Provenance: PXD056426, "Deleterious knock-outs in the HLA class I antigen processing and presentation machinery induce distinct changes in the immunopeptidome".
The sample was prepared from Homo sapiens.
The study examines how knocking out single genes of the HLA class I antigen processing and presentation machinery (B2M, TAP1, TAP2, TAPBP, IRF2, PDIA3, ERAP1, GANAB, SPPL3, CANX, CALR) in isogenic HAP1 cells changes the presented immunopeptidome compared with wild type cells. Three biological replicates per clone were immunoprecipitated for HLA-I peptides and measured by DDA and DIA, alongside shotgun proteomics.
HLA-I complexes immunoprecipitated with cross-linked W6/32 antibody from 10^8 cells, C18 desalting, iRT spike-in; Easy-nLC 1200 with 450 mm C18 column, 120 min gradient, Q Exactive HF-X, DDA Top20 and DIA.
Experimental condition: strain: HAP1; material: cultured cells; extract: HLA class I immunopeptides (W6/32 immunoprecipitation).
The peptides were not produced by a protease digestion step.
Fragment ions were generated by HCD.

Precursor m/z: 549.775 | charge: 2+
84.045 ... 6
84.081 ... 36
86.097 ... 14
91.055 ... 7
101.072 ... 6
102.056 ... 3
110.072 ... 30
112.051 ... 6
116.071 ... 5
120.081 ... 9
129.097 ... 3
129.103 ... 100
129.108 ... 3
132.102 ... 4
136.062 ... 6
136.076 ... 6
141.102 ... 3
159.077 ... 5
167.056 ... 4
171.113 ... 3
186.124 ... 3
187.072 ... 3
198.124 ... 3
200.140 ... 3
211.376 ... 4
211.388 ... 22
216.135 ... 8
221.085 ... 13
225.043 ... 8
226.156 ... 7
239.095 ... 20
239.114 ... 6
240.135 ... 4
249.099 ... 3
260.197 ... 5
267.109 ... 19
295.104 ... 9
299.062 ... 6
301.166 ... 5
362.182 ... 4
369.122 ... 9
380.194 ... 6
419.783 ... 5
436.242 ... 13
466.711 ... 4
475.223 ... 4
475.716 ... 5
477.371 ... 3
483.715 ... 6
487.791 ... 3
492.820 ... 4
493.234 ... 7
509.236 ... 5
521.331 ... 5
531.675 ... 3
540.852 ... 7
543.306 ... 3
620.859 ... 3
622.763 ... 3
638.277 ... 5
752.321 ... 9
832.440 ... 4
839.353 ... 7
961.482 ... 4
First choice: HELEENSKL
Probability: 99%
Modified residues: none; Share of listed intensity explained: 33%; Source protein: Zinc finger protein 891 (ZNF891, A8MT65); Position in protein: 192-200; Measured neutral mass: 1097.535 Da
Assigned peaks: 132.102 -> y1, 260.197 -> y2, 832.440 -> y7, 961.482 -> y8, 267.109 -> b2, 380.194 -> b3, 509.236 -> b4, 638.277 -> b5, 752.321 -> b6, 839.353 -> b7, 249.099 -> b2-18, 362.182 -> b3-18, 475.223 -> b8-18^2+, 475.716 -> b8-17^2+, 239.114 -> a2, 84.045 -> Imm-E-18, 84.081 -> Imm-K-17, 86.097 -> Imm-L/I, 102.056 -> Imm-E, 110.072 -> Imm-H